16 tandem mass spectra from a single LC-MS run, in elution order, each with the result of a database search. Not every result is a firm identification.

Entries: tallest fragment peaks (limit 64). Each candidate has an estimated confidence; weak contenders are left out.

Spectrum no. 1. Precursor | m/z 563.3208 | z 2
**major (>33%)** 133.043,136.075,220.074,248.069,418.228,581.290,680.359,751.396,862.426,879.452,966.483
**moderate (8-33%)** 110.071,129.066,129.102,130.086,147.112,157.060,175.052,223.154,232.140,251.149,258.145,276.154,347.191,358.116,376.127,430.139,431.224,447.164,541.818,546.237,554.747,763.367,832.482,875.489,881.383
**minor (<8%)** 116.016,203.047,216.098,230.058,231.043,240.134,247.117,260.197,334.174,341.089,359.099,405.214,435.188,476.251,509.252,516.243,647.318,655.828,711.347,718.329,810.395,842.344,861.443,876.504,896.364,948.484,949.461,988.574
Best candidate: HLSASQK(+43.01)ALK 40%
Annotation:
m/z 147.112: y1
m/z 260.197: y2
m/z 875.489: y8
m/z 988.574: y9
m/z 251.149: b2
m/z 129.102: y1-H2O
m/z 130.086: y1-NH3
m/z 223.154: a2
m/z 110.071: immonium H

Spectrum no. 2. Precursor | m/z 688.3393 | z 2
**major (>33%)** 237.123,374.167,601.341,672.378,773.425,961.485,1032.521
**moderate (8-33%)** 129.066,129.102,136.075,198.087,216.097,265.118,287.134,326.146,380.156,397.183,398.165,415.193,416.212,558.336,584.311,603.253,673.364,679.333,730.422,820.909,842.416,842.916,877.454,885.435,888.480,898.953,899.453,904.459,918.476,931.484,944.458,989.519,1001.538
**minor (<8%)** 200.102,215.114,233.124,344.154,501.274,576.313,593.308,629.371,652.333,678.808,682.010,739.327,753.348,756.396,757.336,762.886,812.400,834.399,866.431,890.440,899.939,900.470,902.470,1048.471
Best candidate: GASQAGMTAPGTK(+43.01)R 90%
Annotation:
m/z 601.341: y5
m/z 672.378: y6
m/z 773.425: y7
m/z 904.459: y8
m/z 961.485: y9
m/z 1032.521: y10
m/z 129.066: b2
m/z 216.097: b3
m/z 344.154: b4
m/z 415.193: b5
m/z 603.253: b7
m/z 584.311: y5-NH3
m/z 756.396: y7-NH3
m/z 944.458: y9-NH3
m/z 198.087: b3-H2O
m/z 326.146: b4-H2O
m/z 397.183: b5-H2O
m/z 398.165: b5-NH3
m/z 757.336: b9-H2O
m/z 679.333: parent-H2O++
m/z 200.102: QA internal
m/z 287.134: ASQ internal

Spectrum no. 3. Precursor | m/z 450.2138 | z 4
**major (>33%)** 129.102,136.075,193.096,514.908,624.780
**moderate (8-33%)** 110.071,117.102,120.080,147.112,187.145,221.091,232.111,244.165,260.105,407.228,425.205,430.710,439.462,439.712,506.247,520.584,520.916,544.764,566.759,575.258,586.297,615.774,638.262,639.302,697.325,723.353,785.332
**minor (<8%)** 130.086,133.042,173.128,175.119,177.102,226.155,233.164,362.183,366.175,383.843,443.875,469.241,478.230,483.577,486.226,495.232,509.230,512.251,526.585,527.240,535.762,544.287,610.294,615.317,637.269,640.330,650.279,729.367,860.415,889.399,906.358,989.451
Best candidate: GYEK(+43.01)KPYC(+57.02)NAHYPK 50%; GYEKK(+43.01)PYC(+57.02)NAHYPK 35%
Annotation under the best match:
m/z 147.112: y1
m/z 244.165: y2
m/z 407.228: y3
m/z 544.287: y4
m/z 615.317: y5
m/z 729.367: y6
m/z 889.399: y7
m/z 575.258: y9++
m/z 383.843: y9+++
m/z 639.302: y10++
m/z 483.577: y11+++
m/z 526.585: y12+++
m/z 221.091: b2
m/z 129.102: y1-H2O
m/z 130.086: y1-NH3
m/z 226.155: y2-H2O
m/z 193.096: a2
m/z 110.071: immonium H
m/z 133.042: immonium C(cam)
m/z 136.075: immonium Y

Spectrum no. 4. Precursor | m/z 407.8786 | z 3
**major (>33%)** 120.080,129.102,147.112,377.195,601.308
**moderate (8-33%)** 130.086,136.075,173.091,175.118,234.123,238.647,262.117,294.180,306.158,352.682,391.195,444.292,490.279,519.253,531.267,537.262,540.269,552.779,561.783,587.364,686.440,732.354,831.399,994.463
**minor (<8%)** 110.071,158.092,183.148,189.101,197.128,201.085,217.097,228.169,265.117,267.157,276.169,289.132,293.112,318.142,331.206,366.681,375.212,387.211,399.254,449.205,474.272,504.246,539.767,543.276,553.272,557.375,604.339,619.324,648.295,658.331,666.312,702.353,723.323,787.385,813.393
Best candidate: VKYET(-18.01)ELAMR 55%; VKYETE(-18.01)LAMR 20%; VKYE(-18.01)TELAMR 15%
Annotation under the best match:
m/z 175.118: y1
m/z 306.158: y2
m/z 377.195: y3
m/z 189.101: y3++
m/z 490.279: y4
m/z 619.324: y5
m/z 702.353: y6
m/z 831.399: y7
m/z 994.463: y8
m/z 561.783: y9++
m/z 228.169: b2
m/z 732.354: b6
m/z 366.681: b6++
m/z 158.092: y1-NH3
m/z 289.132: y2-NH3
m/z 601.308: y5-H2O
m/z 813.393: y7-H2O
m/z 552.779: y9-H2O++
m/z 553.272: y9-NH3++
m/z 504.246: KYET(-18.01) internal
m/z 136.075: immonium Y

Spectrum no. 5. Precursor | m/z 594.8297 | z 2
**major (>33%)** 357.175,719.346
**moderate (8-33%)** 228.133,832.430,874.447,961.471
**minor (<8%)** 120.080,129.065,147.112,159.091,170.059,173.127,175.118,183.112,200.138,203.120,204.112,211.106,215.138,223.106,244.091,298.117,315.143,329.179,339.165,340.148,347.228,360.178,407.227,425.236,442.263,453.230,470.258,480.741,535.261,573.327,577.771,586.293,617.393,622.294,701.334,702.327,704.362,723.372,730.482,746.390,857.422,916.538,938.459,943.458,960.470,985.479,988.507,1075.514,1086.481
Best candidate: GAGSGELK(+43.01)VTVK 35%
Annotation:
m/z 147.112: y1
m/z 347.228: y3
m/z 617.393: y5
m/z 730.482: y6
m/z 916.538: y8
m/z 129.065: b2

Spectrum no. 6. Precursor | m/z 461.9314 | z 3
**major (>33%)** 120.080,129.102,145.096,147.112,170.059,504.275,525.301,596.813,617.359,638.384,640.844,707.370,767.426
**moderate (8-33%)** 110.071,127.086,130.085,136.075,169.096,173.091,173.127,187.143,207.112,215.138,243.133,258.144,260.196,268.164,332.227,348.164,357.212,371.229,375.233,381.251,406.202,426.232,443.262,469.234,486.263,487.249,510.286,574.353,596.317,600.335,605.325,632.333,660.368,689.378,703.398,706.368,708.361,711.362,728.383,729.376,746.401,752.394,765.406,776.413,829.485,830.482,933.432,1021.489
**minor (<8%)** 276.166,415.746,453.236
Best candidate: KEPAVLELEGK(+43.01)K 90%
Annotation:
m/z 147.112: y1
m/z 375.233: y3
m/z 504.275: y4
m/z 617.359: y5
m/z 746.401: y6
m/z 258.144: b2
m/z 426.232: b4
m/z 525.301: b5
m/z 638.384: b6
m/z 767.426: b7
m/z 129.102: y1-H2O
m/z 130.085: y1-NH3
m/z 486.263: y4-H2O
m/z 487.249: y4-NH3
m/z 600.335: y5-NH3
m/z 729.376: y6-NH3
m/z 169.096: b3-H2O++
m/z 268.164: PAV internal
m/z 381.251: PAVL internal

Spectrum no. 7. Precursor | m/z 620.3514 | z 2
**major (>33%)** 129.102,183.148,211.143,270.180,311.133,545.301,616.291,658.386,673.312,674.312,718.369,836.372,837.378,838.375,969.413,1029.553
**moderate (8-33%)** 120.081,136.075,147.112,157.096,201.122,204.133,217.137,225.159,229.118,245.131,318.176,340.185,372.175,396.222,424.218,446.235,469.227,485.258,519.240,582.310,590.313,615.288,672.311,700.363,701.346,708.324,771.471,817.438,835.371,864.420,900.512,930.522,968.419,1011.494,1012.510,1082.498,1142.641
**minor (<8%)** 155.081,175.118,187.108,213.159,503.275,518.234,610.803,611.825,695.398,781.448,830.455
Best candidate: PIEEIIVQNGK 99%
Annotation:
m/z 147.112: y1
m/z 204.133: y2
m/z 318.176: y3
m/z 446.235: y4
m/z 545.301: y5
m/z 658.386: y6
m/z 771.471: y7
m/z 900.512: y8
m/z 1029.553: y9
m/z 1142.641: y10
m/z 211.143: b2
m/z 340.185: b3
m/z 469.227: b4
m/z 582.310: b5
m/z 695.398: b6
m/z 129.102: y1-H2O
m/z 187.108: y2-NH3
m/z 183.148: a2
m/z 372.175: IEE internal
m/z 485.258: IEEI internal

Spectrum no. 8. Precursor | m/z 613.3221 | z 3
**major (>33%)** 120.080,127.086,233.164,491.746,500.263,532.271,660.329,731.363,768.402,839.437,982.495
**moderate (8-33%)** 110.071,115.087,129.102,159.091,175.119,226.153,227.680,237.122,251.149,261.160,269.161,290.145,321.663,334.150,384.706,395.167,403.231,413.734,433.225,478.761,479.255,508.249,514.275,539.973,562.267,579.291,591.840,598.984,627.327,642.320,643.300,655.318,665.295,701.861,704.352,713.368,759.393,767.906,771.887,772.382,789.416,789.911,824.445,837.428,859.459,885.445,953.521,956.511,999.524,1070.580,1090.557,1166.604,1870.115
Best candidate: FLQEHLAPK(+43.01)AQEIDR 90%
Annotation:
m/z 175.119: y1
m/z 290.145: y2
m/z 403.231: y3
m/z 532.271: y4
m/z 660.329: y5
m/z 731.363: y6
m/z 999.524: y8
m/z 500.263: y8++
m/z 789.416: y13++
m/z 261.160: b2
m/z 655.318: b5
m/z 768.402: b6
m/z 384.706: b6++
m/z 839.437: b7
m/z 642.320: y5-H2O
m/z 643.300: y5-NH3
m/z 321.663: y5-H2O++
m/z 713.368: y6-H2O
m/z 885.445: y7-NH3
m/z 982.495: y8-NH3
m/z 491.746: y8-NH3++
m/z 1166.604: y10-NH3
m/z 837.428: y14-NH3++
m/z 1090.557: b9-NH3
m/z 233.164: a2
m/z 627.327: a5
m/z 251.149: HL internal
m/z 269.161: PK(+43.01) internal
m/z 395.167: QEH internal
m/z 508.249: LQEH internal
m/z 110.071: immonium H
m/z 120.080: immonium F
m/z 789.911: y13++ isotope

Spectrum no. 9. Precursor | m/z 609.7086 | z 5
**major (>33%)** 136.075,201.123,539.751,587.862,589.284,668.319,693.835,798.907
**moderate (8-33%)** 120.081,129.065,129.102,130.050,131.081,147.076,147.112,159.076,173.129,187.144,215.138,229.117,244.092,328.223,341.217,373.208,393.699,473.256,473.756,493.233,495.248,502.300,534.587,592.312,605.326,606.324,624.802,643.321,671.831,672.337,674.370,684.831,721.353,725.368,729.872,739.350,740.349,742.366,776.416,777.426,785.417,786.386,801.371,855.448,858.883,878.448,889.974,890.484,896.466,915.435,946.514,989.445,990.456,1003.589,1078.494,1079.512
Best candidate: GADINAP(+15.99)DKHHITPLLSAVYEGHVSC(+57.02)VK 65%
Annotation:
m/z 147.112: y1
m/z 592.312: y5
m/z 786.386: y7
m/z 393.699: y7++
m/z 915.435: y8
m/z 1078.494: y9
m/z 539.751: y9++
m/z 589.284: y10++
m/z 624.802: y11++
m/z 668.319: y12++
m/z 129.065: b2
m/z 244.092: b3
m/z 643.321: b12++
m/z 693.835: b13++
m/z 742.366: b14++
m/z 495.248: b14+++
m/z 798.907: b15++
m/z 855.448: b16++
m/z 129.102: y1-H2O
m/z 684.831: b13-H2O++
m/z 131.081: SA-CO internal
m/z 159.076: SA internal
m/z 173.129: LS-CO internal
m/z 187.144: IT-CO internal
m/z 201.123: LS internal
m/z 215.138: IT internal
m/z 229.117: DI internal
m/z 136.075: immonium Y

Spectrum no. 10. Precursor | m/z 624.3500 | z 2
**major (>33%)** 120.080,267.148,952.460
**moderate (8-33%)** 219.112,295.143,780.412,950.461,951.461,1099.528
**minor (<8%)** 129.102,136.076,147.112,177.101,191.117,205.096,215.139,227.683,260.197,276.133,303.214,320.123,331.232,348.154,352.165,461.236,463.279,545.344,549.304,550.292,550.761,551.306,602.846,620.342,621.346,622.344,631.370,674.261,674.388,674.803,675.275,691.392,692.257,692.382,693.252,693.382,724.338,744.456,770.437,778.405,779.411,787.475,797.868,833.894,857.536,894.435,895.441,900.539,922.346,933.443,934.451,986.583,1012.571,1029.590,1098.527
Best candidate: FAEIIEK(+43.01)NLK 75%
Annotation:
m/z 147.112: y1
m/z 260.197: y2
m/z 545.344: y4
m/z 674.388: y5
m/z 787.475: y6
m/z 900.539: y7
m/z 1029.590: y8
m/z 219.112: b2
m/z 348.154: b3
m/z 461.236: b4
m/z 551.306: b9++
m/z 129.102: y1-H2O
m/z 770.437: y6-NH3
m/z 1012.571: y8-NH3
m/z 191.117: a2
m/z 120.080: immonium F

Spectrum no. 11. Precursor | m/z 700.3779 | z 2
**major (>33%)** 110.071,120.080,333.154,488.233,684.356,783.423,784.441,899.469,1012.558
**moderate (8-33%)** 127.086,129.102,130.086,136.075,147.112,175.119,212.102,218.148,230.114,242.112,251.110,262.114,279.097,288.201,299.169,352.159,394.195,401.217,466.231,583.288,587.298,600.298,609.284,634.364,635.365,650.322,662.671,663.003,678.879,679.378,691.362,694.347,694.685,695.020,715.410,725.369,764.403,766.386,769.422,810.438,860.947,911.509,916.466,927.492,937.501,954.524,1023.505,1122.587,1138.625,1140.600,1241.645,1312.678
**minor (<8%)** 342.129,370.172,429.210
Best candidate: FNALK(+43.01)VPVPEDK 90%
Annotation:
m/z 147.112: y1
m/z 488.233: y4
m/z 587.298: y5
m/z 684.356: y6
m/z 783.423: y7
m/z 954.524: y8
m/z 262.114: b2
m/z 333.154: b3
m/z 1138.625: b10
m/z 129.102: y1-H2O
m/z 130.086: y1-NH3
m/z 766.386: y7-NH3
m/z 937.501: y8-NH3
m/z 429.210: b4-NH3
m/z 299.169: NAL internal
m/z 342.129: PED internal
m/z 120.080: immonium F

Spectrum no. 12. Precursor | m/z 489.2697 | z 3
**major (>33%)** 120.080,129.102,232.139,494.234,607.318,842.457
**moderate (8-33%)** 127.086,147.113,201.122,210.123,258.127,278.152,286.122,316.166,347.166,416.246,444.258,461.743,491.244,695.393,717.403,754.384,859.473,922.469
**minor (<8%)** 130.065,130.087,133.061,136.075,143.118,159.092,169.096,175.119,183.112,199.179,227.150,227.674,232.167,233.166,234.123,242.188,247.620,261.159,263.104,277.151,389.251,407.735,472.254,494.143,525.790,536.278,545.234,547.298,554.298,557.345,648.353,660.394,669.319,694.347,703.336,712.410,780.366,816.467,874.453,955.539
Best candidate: K(+43.01)MLKPAFIFDGR 45%; KMLK(+43.01)PAFIFDGR 40%
Annotation under the best match:
m/z 175.119: y1
m/z 232.139: y2
m/z 347.166: y3
m/z 494.234: y4
m/z 247.620: y4++
m/z 607.318: y5
m/z 754.384: y6
m/z 922.469: y8
m/z 461.743: y8++
m/z 525.790: y9++
m/z 712.410: b6
m/z 859.473: b7
m/z 286.122: b2-NH3
m/z 695.393: b6-NH3
m/z 842.457: b7-NH3
m/z 955.539: b8-NH3
m/z 169.096: PA internal
m/z 233.166: FI-CO internal
m/z 242.188: LK internal
m/z 261.159: FI internal
m/z 316.166: PAF internal
m/z 444.258: KPAF internal
m/z 120.080: immonium F

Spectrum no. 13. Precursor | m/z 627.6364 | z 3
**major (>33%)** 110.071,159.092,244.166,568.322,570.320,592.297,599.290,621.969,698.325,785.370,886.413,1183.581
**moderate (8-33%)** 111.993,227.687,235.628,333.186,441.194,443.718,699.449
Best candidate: N(+0.98)GQFHIPSITWEHTGR 85%
Annotation:
m/z 333.186: y3
m/z 235.628: y4++
m/z 599.290: y5
m/z 785.370: y6
m/z 886.413: y7
m/z 443.718: y7++
m/z 1183.581: y10
m/z 592.297: y10++
m/z 698.325: b6
m/z 621.969: parent-NH3+++
m/z 110.071: immonium H
m/z 159.092: immonium W

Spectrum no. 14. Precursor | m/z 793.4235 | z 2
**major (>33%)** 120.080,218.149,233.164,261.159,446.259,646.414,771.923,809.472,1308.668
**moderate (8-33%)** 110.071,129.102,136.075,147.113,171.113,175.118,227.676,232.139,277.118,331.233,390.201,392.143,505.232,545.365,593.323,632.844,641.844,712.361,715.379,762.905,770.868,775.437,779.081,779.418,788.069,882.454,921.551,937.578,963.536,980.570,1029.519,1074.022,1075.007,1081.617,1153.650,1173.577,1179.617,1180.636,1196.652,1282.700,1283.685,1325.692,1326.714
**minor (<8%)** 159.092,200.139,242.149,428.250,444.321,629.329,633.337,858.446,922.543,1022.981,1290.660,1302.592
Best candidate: LFEDTK(+43.01)YTTLIAK 90%
Annotation:
m/z 147.113: y1
m/z 218.149: y2
m/z 331.233: y3
m/z 444.321: y4
m/z 545.365: y5
m/z 646.414: y6
m/z 809.472: y7
m/z 980.570: y8
m/z 1081.617: y9
m/z 1196.652: y10
m/z 1325.692: y11
m/z 261.159: b2
m/z 390.201: b3
m/z 505.232: b4
m/z 129.102: y1-H2O
m/z 200.139: y2-H2O
m/z 963.536: y8-NH3
m/z 1179.617: y10-NH3
m/z 1308.668: y11-NH3
m/z 233.164: a2
m/z 277.118: FE internal
m/z 392.143: FED internal
m/z 120.080: immonium F
m/z 136.075: immonium Y

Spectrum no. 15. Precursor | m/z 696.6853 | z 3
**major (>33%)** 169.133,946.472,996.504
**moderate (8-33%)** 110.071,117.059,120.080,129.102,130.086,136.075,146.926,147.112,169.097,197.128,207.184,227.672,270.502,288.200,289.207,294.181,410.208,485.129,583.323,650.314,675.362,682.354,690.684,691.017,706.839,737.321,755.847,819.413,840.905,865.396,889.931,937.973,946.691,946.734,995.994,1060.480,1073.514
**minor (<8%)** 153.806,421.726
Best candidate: PVLLRPGEEYDHTTWFK 90%
Annotation:
m/z 147.112: y1
m/z 294.181: y2
m/z 682.354: y5
m/z 819.413: y6
m/z 410.208: y6++
m/z 889.931: y14++
m/z 946.472: y15++
m/z 995.994: y16++
m/z 197.128: b2
m/z 129.102: y1-H2O
m/z 130.086: y1-NH3
m/z 169.133: a2
m/z 690.684: parent-H2O+++
m/z 691.017: parent-NH3+++
m/z 110.071: immonium H
m/z 120.080: immonium F
m/z 136.075: immonium Y
m/z 996.504: y16++ isotope

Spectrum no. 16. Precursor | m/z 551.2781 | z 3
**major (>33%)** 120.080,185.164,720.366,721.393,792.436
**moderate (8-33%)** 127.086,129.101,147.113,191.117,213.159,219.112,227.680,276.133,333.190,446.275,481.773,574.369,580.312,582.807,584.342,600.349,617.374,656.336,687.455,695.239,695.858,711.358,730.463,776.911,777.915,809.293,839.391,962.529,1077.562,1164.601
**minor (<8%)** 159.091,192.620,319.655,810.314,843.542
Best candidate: FASGGC(+57.02)DNLIK(+43.01)LWK 90%
Annotation:
m/z 147.113: y1
m/z 333.190: y2
m/z 446.275: y3
m/z 617.374: y4
m/z 730.463: y5
m/z 843.542: y6
m/z 219.112: b2
m/z 695.239: b7
m/z 809.293: b8
m/z 129.101: y1-H2O
m/z 600.349: y4-NH3
m/z 191.117: a2
m/z 120.080: immonium F
m/z 159.091: immonium W

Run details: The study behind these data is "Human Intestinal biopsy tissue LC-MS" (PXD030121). Sample from Homo sapiens. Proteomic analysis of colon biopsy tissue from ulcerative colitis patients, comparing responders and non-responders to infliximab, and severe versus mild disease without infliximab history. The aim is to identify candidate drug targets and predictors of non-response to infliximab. Conditions of this sample: material: colon biopsy tissue; clinical group: severe ulcerative colitis; treatment: none (no infliximab history). The protein sample was treated with trypsin for digestion. Spectra from Orbitrap Exploris 480, fragmentation method HCD.